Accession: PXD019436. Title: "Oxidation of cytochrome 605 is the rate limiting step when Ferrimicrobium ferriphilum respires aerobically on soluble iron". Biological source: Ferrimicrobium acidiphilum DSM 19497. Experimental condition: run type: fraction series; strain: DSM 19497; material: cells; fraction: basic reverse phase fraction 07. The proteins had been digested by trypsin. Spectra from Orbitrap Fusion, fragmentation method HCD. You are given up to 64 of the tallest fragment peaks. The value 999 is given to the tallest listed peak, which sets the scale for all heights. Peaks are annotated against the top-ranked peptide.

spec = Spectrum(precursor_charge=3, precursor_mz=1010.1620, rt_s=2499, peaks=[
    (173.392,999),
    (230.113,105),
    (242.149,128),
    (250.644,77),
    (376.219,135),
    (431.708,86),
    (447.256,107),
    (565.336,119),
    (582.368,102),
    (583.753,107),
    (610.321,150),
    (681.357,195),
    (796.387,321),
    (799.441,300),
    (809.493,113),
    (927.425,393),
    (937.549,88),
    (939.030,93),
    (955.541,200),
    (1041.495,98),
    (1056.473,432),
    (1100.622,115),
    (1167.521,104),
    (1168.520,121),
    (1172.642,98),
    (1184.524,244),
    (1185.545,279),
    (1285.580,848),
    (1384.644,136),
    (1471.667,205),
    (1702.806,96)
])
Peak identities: 230.113 [internal TQ] | 242.149 [b3] | 376.219 [y4] | 447.256 [y5] | 565.336 [b6-NH3] | 582.368 [b6] | 583.753 [y11-H2O++] | 610.321 [y6] | 681.357 [y7] | 796.387 [y8] | 809.493 [b8] | 927.425 [y9] | 937.549 [b9] | 1056.473 [y10] | 1100.622 [b10] | 1167.521 [y11-NH3] | 1168.520 [y11-NH3 isotope] | 1184.524 [y11] | 1285.580 [y12] | 1384.644 [y13] | 1471.667 [y14]
Proposed peptide: GLALNLNLQYANGNTSVTQEMDAYASAAK
Probability: 99%
Molecular formula: C129H206N36O46S; Precursor error: +1.1 ppm; Bonds covered: 16 of 28; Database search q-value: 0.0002; From protein: Periplasmic oligopeptide-binding protein (oppA, A0A0D8FXN5); Residues: 460-488; Organism: Ferrimicrobium acidiphilum; Observed mass: 3027.464 Da